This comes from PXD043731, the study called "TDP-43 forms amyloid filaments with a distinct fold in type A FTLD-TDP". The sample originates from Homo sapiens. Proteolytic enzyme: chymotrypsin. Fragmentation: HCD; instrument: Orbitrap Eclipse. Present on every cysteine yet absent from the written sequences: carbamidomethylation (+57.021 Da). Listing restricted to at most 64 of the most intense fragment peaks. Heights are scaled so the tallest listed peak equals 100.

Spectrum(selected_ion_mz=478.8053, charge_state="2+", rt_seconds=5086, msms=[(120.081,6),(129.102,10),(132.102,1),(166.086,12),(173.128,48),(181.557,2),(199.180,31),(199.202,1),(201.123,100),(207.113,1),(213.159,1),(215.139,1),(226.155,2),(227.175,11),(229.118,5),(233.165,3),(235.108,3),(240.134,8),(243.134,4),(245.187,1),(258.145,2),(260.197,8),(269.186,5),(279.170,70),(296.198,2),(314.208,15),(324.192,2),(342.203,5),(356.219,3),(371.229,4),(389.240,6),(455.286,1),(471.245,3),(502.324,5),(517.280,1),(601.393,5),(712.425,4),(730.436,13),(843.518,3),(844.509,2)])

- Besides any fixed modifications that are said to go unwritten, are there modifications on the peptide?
  The answer is no.

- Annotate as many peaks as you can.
  - 132.102: y1
- 199.180: a2
- 227.175: b2
- 260.197: y2
- 324.192: internal-IEV-H2O
- 342.203: internal-IEV
- 356.219: b3
- 371.229: y3-H2O
- 389.240: y3
- 455.286: b4
- 471.245: internal-EVIE
- 502.324: y4
- 601.393: y5
- 712.425: y6-H2O
- 730.436: y6
- 843.518: y7

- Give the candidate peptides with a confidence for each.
  LIEVIEKL, 98%